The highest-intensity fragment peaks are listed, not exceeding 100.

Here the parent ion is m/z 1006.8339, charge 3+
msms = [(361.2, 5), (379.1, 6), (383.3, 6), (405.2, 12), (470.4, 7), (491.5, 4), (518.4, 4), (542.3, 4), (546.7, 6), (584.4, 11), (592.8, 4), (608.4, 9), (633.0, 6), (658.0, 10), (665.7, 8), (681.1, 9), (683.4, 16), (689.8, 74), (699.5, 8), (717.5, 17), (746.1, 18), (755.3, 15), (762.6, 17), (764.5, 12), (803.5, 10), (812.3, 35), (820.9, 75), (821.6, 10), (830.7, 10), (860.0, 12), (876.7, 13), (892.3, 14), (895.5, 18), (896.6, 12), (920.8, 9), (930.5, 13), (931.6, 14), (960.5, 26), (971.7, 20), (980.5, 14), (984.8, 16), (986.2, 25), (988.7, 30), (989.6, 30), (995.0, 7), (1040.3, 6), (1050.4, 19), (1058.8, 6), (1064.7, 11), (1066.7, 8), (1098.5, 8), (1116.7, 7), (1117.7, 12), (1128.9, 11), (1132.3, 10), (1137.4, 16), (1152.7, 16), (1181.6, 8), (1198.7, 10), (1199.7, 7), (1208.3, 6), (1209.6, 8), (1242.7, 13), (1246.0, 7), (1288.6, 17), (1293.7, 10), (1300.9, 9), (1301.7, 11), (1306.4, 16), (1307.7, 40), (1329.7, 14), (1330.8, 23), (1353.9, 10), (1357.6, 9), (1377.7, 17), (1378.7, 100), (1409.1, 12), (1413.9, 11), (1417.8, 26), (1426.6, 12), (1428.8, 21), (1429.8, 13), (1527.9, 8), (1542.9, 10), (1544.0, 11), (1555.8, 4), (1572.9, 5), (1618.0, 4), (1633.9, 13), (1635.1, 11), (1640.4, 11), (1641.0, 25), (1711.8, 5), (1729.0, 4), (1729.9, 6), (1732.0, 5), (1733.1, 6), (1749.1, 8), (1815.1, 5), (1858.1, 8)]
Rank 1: TLDIGGDK[Label:13C(6)15N(2)]ELSYLNLPEEM[Oxidation]NPFLGYR[Label:13C(6)15N(4)]
Probability correct: 95%
Modifications: a heavy SILAC label on K8, oxidation on M19 and a heavy SILAC label on R26
Precursor error: -0.4 ppm
Explained intensity: 39%
Bond coverage: 12 of 25
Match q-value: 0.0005
Order not shown by the fragments: T1-I4, G5-Y12, P16-E17, E18-M19, G24-Y25
Peak labels:
y11	1378.7
b15^2	820.9
y11^2	689.8
b23^2	1307.7
b15-H2O^2	812.3
b18-H2O^2	989.6
b25^2	1417.8
b15	1641.0
y22^2	1288.6
y6	762.6
y9	1152.7
y7	876.7
b14^2	764.5
y3	405.2
b13	1413.9
y13^2	803.5
b12	1300.9
b14	1527.9
y5	665.7
y4	518.4

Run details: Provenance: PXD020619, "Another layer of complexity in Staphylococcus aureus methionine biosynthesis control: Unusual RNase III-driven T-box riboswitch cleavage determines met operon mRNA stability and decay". Taxonomy: Staphylococcus aureus subsp. aureus str. Newman. Sample details: strain: Newman; material: cells; medium: chemically defined medium without methionine; treatment: methionine addition after methionine deprivation; dose: 10 mM methionine. The digest was prepared with trypsin. Low-resolution MS/MS; allow 0.5 m/z on fragment masses.